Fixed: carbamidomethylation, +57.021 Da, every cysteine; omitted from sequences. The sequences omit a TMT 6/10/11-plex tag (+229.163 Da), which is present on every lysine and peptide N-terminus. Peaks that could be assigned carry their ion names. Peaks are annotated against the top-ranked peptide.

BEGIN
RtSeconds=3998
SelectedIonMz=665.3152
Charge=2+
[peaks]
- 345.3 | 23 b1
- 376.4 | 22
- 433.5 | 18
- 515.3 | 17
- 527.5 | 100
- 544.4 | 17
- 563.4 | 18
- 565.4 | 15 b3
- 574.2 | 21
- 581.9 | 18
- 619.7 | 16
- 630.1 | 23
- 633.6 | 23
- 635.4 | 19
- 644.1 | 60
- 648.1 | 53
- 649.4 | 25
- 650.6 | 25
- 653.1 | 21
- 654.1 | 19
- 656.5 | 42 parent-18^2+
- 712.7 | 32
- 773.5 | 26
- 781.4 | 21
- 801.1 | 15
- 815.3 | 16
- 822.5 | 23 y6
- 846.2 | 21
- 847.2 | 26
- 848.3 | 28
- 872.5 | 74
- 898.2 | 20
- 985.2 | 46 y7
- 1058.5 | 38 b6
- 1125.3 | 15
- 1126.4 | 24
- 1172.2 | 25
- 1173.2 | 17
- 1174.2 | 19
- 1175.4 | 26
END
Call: DYGFWCPR (confidence 99%)
Precursor error: -1.2 ppm

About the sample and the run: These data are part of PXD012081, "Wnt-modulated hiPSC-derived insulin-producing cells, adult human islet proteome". Sample organism: Homo sapiens. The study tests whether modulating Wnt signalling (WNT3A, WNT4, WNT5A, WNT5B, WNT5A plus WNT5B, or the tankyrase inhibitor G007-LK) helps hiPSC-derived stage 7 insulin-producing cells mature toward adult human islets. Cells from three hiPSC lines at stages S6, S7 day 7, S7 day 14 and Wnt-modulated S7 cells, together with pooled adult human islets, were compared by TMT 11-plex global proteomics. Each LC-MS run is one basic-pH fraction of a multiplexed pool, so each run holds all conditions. Recorded for this sample: run type: fraction series; material: hiPSC-derived pancreatic endocrine cells and adult pancreatic islets (mixed in TMT pool); extract: basic pH reversed-phase peptide fraction. The sample was digested using trypsin. MS/MS on Orbitrap Fusion, fragmentation by CID. Fragment masses are of low resolution, good to about 0.5 m/z.